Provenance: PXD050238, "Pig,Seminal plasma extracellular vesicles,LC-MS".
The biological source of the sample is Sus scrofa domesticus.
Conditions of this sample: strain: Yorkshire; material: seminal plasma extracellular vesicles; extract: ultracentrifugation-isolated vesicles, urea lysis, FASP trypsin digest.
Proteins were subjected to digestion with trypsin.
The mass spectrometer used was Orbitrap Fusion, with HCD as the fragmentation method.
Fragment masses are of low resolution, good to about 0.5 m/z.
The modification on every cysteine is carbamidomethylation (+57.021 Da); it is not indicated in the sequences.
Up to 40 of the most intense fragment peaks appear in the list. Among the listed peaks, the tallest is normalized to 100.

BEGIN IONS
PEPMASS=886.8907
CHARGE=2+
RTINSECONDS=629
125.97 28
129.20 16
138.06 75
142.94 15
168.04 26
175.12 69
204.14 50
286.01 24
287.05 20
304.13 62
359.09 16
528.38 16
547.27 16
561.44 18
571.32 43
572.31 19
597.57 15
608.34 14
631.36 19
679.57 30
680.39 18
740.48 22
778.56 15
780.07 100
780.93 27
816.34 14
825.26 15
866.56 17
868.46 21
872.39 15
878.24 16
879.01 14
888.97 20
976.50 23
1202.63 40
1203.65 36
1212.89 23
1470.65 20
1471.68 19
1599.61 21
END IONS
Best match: (ac)-GDAERPEAAGSEQEER, secure
Modifications: acetylation on the N-terminus | Theoretical neutral mass: 1771.7609 Da | Precursor error: +3.4 ppm | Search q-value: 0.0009
What each peak is:
y1: 175.12
y2: 304.13
y4: 561.44
y9: 976.50
y11: 1202.63
y14++: 780.07
b3: 286.01
b5: 571.32
b8: 868.46
y7-H2O: 816.34
y13-NH3: 1470.65
precursor-H2O++: 878.24
b5 isotope: 572.31
y11 isotope: 1203.65
y13-NH3 isotope: 1471.68